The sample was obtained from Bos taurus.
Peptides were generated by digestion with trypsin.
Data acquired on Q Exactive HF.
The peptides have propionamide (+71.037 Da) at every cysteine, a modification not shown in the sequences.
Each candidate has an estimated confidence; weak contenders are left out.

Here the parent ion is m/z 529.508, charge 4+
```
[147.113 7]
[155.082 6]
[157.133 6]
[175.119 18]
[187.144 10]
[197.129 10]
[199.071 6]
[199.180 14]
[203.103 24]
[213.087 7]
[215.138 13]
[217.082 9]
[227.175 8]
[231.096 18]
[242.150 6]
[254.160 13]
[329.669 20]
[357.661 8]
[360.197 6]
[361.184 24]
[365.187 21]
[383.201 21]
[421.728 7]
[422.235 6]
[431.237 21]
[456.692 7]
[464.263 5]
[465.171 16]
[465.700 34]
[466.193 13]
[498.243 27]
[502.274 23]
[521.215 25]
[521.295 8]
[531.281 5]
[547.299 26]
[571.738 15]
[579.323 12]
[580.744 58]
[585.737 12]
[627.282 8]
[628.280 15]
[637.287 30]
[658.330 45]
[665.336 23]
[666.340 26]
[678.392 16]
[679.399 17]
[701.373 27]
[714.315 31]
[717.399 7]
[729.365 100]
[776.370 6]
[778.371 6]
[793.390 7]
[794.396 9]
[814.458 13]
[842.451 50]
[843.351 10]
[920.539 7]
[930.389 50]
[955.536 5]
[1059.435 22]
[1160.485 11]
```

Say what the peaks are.
175.12 is y1 +R, 361.18 is y3 +GE, 498.24 is y4 +H, 627.28 is y5 +E, 714.32 is y6 +S, 357.66 is y6++, 843.35 is y7 +E, 930.39 is y8 +S, 465.70 is y8++, 1059.44 is y9 +E, 1160.49 is y10 +T, 580.74 is y10++, 637.29 is y11++ +L, 254.16 is b2 +RP, 383.20 is b3 +E, 658.33 is b5 +FQ, 329.67 is b5++, 729.37 is b6 +A, 365.19 is b6++, 842.45 is b7 +L, 421.73 is b7++, 955.54 is b8 +L, 456.69 is y8-H2O++, 521.22 is y9-H2O++, 571.74 is y10-H2O++, 628.28 is y11-H2O++, 701.37 is a6, 814.46 is a7, 199.07 is ES-H2O internal, 199.18 is LL-CO internal, 203.10 is TE-CO internal, 213.09 is TE-H2O internal, 217.08 is ES internal, 227.18 is LL internal, 231.10 is TE internal

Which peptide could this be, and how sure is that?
{"RPEFQALLTESESEHGER": "99%"}
Probable co-eluting peptide: TLHNLVIQYAAQGR (3+, m/z 528.63): 215.14 is b2, 360.20 is y3, 431.24 is y4, 502.27 is y5, 579.32 is b5, 665.34 is y6, 678.39 is b6, 793.39 is y7